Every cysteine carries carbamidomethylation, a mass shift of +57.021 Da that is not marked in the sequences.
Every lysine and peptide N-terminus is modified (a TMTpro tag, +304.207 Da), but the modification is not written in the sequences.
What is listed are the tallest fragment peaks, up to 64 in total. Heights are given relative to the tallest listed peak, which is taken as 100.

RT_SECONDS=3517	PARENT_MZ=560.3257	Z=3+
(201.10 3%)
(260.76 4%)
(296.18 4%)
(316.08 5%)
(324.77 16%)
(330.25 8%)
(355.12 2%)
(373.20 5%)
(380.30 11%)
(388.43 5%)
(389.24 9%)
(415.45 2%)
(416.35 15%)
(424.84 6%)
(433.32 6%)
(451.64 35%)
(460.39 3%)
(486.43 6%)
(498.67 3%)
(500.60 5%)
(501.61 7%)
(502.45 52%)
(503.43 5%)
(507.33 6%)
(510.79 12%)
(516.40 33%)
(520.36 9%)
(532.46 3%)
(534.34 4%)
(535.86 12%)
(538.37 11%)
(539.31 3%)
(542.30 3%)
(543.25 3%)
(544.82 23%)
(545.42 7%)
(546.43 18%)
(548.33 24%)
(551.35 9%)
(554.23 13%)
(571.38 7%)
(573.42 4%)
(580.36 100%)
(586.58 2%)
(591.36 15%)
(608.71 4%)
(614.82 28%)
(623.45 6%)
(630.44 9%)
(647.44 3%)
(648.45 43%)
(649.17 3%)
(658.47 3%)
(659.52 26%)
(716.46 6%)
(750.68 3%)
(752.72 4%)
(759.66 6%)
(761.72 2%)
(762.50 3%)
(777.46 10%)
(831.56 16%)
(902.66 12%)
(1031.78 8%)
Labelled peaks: y2^2+ = 260.76 | y4^2+ = 324.77 | b3^2+ = 330.25 | y5-18^2+ = 380.30 | y5^2+ = 389.24 | y6^2+ = 424.84 | b1 = 433.32 | b6^2+ = 451.64 | b7-18^2+ = 507.33 | y8^2+ = 510.79 | b7^2+ = 516.40 | y2 = 520.36 | b8-18^2+ = 535.86 | b8^2+ = 544.82 | b2 = 546.43 | b9-18^2+ = 571.38 | y3-18 = 573.42 | b9^2+ = 580.36 | y3 = 591.36 | b10^2+ or y10-18^2+ = 614.82 | y4-18 = 630.44 | y4 = 648.45 | b3 = 659.52 | b4 = 716.46 | y5 = 777.46 | b5 = 831.56 | b6 = 902.66
Proposed peptides:
1) QLIGDAEGAS[Dehydrated]K | high
Mods: dehydration on S10
Monoisotopic mass: 1677.9547 Da
Precursor error: +0.4 ppm
Intensity explained: 66%
Bonds covered: 9 of 10
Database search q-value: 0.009
Source protein: Arginine biosynthesis bifunctional protein ArgJ (argJ, A0A5P2B233)
Location: 258-268
Taxon: Streptomyces venezuelae
Order taken from the database: S10-K11

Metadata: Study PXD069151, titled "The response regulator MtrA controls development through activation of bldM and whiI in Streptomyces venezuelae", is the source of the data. Origin (species): Streptomyces venezuelae. Sample conditions: strain: NRRL B-65442; material: mycelium from agar colonies; time: 5 days; mixed channels: wild type and mtrA deletion, each on MYM agar and R2YE agar; genome: NZ_CP018074.1. Cleaved with trypsin. Fragment spectra were generated by CID and measured on Orbitrap Eclipse. Fragments were measured at unit resolution, so match them within 0.5 m/z.